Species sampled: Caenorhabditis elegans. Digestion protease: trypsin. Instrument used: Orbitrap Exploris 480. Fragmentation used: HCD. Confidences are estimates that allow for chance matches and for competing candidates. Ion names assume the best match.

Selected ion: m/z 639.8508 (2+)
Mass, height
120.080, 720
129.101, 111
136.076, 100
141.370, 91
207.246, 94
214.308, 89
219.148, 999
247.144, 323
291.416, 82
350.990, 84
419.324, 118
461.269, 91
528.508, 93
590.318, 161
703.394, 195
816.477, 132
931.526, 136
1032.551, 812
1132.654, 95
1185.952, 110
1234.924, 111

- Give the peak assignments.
  120.080 is F immonium, 129.101 is y1-H2O, 219.148 is a2, 247.144 is b2, 461.269 is y4, 703.394 is y6, 816.477 is y7, 1032.551 is y9

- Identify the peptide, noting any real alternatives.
  FVTDLLENLSK [0.99]

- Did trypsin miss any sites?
  No, none.

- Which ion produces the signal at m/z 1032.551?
  mz=1032.551; ion=y9; description=the last 9 residues (TDLLENLSK), charge 1+